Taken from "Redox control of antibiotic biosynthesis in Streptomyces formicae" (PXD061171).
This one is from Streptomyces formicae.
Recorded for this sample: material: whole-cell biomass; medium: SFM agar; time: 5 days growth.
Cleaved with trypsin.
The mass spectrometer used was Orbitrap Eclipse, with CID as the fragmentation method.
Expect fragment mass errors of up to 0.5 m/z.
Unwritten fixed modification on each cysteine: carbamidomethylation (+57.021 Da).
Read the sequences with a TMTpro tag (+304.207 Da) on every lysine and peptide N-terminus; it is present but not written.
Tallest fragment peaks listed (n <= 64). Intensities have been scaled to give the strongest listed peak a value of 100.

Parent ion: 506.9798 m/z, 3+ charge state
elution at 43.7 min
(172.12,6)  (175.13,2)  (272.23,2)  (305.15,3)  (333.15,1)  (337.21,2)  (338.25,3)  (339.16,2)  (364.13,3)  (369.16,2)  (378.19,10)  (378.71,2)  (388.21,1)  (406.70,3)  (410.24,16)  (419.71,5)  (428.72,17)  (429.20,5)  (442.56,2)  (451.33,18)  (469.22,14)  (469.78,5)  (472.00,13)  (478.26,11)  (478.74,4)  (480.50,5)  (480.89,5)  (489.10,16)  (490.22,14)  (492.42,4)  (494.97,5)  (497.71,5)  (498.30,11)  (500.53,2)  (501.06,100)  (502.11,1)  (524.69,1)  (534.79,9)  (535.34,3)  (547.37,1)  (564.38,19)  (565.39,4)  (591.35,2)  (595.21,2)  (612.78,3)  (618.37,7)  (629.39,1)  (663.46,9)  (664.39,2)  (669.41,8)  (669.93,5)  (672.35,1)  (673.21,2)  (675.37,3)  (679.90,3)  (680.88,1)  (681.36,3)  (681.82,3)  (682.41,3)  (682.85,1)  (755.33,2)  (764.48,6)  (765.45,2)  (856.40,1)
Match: NQAHTVIK 99%
Chemical formula: C55[13C]14H117N15[15N]4O18
Backbone bonds with an ion: 5 of 7
Observed mass: 1517.918 Da
Order taken from the database: N1-A3
Fragment matches:
(172.12,6)(?)  (175.13,2)(?)  (272.23,2)(?)  (305.15,3)(?)  (333.15,1)(?)  (337.21,2)(?)  (338.25,3)(?)  (339.16,2)(?)  (364.13,3)(?)  (369.16,2)(?)  (378.19,10)(b4++)  (378.71,2)(?)  (388.21,1)(?)  (406.70,3)(?)  (410.24,16)(?)  (419.71,5)(?)  (428.72,17)(b5++)  (429.20,5)(?)  (442.56,2)(?)  (451.33,18)(y1)  (469.22,14)(b6-H2O++)  (469.78,5)(?)  (472.00,13)(?)  (478.26,11)(?)  (478.74,4)(?)  (480.50,5)(?)  (480.89,5)(?)  (489.10,16)(?)  (490.22,14)(?)  (492.42,4)(?)  (494.97,5)(?)  (497.71,5)(?)  (498.30,11)(?)  (500.53,2)(?)  (501.06,100)(precursor-H2O+++)  (502.11,1)(?)  (524.69,1)(?)  (534.79,9)(b7++)  (535.34,3)(?)  (547.37,1)(?)  (564.38,19)(y2)  (565.39,4)(y2 13C)  (591.35,2)(?)  (595.21,2)(?)  (612.78,3)(?)  (618.37,7)(b3)  (629.39,1)(?)  (663.46,9)(y3)  (664.39,2)(y3 13C)  (669.41,8)(?)  (669.93,5)(?)  (672.35,1)(?)  (673.21,2)(?)  (675.37,3)(?)  (679.90,3)(?)  (680.88,1)(?)  (681.36,3)(?)  (681.82,3)(?)  (682.41,3)(?)  (682.85,1)(?)  (755.33,2)(b4)  (764.48,6)(y4)  (765.45,2)(y4 13C)  (856.40,1)(?)